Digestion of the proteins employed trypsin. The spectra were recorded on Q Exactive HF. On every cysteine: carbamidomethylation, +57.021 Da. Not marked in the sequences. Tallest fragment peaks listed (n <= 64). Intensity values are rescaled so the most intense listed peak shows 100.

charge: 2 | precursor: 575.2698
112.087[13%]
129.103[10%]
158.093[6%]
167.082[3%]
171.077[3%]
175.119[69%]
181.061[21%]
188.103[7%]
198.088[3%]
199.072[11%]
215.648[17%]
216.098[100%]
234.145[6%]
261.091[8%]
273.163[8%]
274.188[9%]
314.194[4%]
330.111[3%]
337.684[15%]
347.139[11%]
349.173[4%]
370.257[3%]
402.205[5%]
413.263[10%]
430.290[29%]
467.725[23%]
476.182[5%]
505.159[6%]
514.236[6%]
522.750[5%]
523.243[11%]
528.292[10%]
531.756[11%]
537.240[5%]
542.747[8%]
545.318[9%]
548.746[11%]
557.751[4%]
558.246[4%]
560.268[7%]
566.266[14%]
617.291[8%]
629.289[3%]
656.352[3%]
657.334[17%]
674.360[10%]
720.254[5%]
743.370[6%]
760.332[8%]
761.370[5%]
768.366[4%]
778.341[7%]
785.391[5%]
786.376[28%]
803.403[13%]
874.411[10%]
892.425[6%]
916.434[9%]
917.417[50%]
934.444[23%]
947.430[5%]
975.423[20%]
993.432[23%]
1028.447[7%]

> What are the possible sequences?
- SQMEEDVRR, probability 0.99

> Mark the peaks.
[(175.12, "y1"), (430.29, "y3"), (545.32, "y4"), (273.16, "y4 2+"), (674.36, "y5"), (337.68, "y5 2+"), (803.40, "y6"), (402.21, "y6 2+"), (934.44, "y7"), (467.73, "y7 2+"), (531.76, "y8 2+"), (216.10, "b2"), (347.14, "b3"), (476.18, "b4"), (720.25, "b6"), (975.42, "b8"), (158.09, "y1-NH3"), (314.19, "y2-NH3"), (413.26, "y3-NH3"), (528.29, "y4-NH3"), (656.35, "y5-H2O"), (657.33, "y5-NH3"), (785.39, "y6-H2O"), (786.38, "y6-NH3"), (916.43, "y7-H2O"), (917.42, "y7-NH3"), (522.75, "y8-H2O 2+"), (523.24, "y8-NH3 2+"), (198.09, "b2-H2O"), (199.07, "b2-NH3"), (330.11, "b3-NH3"), (188.10, "a2"), (947.43, "a8"), (566.27, "parent-H2O 2+"), (261.09, "int ME"), (505.16, "int MEED"), (112.09, "imm(R-NH3)")]

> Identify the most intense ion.
The ion b2 gives the peak at m/z 216.098; it corresponds to the first 2 residues (SQ), charge 1+.

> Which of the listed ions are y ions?
y1, y3, y4, y5, y6, y7 and y8.